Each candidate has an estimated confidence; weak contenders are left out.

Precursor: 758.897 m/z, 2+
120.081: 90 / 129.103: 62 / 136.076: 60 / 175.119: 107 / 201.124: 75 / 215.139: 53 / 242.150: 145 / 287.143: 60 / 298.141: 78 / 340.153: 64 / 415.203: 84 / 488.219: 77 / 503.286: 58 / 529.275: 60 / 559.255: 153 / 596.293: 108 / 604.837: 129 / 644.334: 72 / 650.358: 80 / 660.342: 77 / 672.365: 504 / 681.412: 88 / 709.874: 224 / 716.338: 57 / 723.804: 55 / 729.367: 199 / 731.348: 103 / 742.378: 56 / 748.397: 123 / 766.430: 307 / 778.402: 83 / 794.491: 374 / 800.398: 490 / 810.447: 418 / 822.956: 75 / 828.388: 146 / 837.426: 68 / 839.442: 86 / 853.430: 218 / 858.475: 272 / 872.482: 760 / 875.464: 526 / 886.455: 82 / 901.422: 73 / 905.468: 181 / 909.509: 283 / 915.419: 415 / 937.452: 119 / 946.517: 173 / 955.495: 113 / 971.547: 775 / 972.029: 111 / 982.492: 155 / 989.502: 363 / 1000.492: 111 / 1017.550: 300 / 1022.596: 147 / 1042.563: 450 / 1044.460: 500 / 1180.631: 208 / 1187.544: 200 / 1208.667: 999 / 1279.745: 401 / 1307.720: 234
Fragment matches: 503.286 [y5], 650.358 [y6 +F], 778.402 [y7 +Q], 875.464 [y8 +P], 989.502 [y9 +N], 672.365 [y12²⁺ +LQL], 287.143 [b2 +[Acetyl]-ML], 415.203 [b3 +Q], 129.103 [y1-H2O], 120.081 [imm. F]
Proposed sequence: [Acetyl]-MLQLNPQFDAIGK
ID confidence: 90%
Calculated monoisotopic mass: 1515.7756 Da
Intensity explained: 14%
Bond coverage: 8 of 12
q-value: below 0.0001
Protein's organism: Toxoplasma gondii
Neutral mass: 1515.779 Da
Residues whose order the peaks leave open: D9-K13

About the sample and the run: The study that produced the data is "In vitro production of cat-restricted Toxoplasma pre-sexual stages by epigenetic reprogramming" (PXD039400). Organisms in this study: Homo sapiens and Toxoplasma gondii RH. Sample conditions: strain: RH AP2XII-1 mAID / AP2XI-2 mAID; material: infected human foreskin fibroblast cells; genotype: AP2XII-1 and AP2XI-2 conditional double knockdown (auxin-inducible degron); treatment: indole-3-acetic acid (AP2 depletion); time: 48 h; medium: DMEM with 10% fetal bovine serum. The peptides come from proteins digested with trypsin. Instrument of acquisition: Q Exactive HF.